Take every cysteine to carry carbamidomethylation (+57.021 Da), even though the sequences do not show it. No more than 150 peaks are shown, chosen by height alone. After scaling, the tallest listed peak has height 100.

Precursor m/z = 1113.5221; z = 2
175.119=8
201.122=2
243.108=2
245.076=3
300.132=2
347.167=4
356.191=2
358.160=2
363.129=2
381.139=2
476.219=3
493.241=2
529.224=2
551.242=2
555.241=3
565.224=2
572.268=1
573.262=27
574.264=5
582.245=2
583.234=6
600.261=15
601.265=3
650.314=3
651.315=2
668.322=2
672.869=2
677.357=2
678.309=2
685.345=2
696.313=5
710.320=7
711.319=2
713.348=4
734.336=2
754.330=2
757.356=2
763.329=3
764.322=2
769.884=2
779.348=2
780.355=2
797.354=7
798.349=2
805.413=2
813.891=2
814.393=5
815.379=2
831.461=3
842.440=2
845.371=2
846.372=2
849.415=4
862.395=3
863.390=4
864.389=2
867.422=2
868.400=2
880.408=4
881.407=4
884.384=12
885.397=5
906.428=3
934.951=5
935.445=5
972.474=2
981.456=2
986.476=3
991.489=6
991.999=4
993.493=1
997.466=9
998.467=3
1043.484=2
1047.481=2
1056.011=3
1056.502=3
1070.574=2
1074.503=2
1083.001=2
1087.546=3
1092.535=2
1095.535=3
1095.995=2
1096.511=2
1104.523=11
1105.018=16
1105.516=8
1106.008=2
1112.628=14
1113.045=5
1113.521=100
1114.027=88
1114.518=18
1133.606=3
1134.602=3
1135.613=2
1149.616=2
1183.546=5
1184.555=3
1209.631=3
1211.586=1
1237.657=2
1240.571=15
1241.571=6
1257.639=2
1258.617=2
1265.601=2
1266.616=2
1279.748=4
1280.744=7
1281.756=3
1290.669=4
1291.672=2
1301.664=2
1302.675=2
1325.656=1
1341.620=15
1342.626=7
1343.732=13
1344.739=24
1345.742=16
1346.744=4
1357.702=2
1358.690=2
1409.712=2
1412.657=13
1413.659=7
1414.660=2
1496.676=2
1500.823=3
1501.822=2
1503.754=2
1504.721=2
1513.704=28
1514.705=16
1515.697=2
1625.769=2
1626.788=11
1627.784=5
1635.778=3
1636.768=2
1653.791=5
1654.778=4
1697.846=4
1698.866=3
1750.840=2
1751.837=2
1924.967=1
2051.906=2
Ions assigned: [(1113.521, "p^2+"), (1114.027, "p^2+ 13C"), (1513.704, "y(14)"), (573.262, "y(5)"), (1514.705, "y(14) 13C"), (1105.018, "p-NH3^2+"), (1341.620, "y(12)"), (1240.571, "y(11)"), (600.261, "b(6)"), (1412.657, "y(13)"), (884.384, "y(8)"), (1626.788, "y(15)"), (1104.523, "p-H2O^2+"), (997.466, "y(9)"), (175.119, "y(1)"), (1105.516, "p-NH3^2+ 13C"), (797.354, "y(7)"), (1342.626, "y(12) 13C"), (710.320, "y(6)"), (1413.659, "y(13) 13C"), (991.489, "y(19)^2+"), (1241.571, "y(11) 13C"), (583.234, "b(6)-NH3"), (934.951, "y(18)^2+"), (1627.784, "y(15) 13C"), (1653.791, "b(16)"), (1183.546, "y(10)"), (696.313, "b(7)-NH3"), (814.393, "b(8)"), (935.445, "y(18)^2+ 13C"), (574.264, "y(5) 13C"), (713.348, "b(7)"), (991.999, "y(19)^2+ 13C"), (849.415, "y(16)^2+"), (347.167, "y(3)"), (245.076, "b(2)"), (1056.011, "y(20)^2+"), (1635.778, "b(16)-H2O"), (1184.555, "y(10) 13C"), (998.467, "y(9) 13C"), (601.265, "b(6) 13C"), (906.428, "y(17)^2+"), (986.476, "b(10)"), (757.356, "y(14)^2+"), (582.245, "b(6)-H2O"), (358.160, "b(3)"), (867.422, "b(9)-H2O"), (1636.768, "b(16)-H2O 13C"), (1515.697, "y(14) 13C2"), (779.348, "y(7)-H2O"), (1751.837, "b(17) 13C"), (356.191, "LGNA internal"), (1750.840, "b(17)"), (1106.008, "p-NH3^2+ 13C2"), (201.122, "LS internal"), (1414.660, "y(13) 13C2"), (868.400, "b(9)-NH3"), (813.891, "y(15)^2+"), (780.355, "y(7)-H2O 13C"), (243.108, "GNA internal"), (1496.676, "y(14)-NH3"), (711.319, "y(6) 13C"), (529.224, "b(5)"), (572.268, "a(6)")]
Candidate: DELGNAITATGWLSSHPEGDR
Est. probability: 0.99
Alternatives: n/a
Cleavages seen: 19 of 20
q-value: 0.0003
Measured neutral mass: 2225.030 Da
Order taken from the database: G19-D20

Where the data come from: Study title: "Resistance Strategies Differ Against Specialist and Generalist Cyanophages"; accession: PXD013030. Sample conditions: organism: Synechococcus; treatment: cyanophage infection. Proteins were subjected to digestion with trypsin. Recorded with HCD fragmentation (instrument: Q Exactive).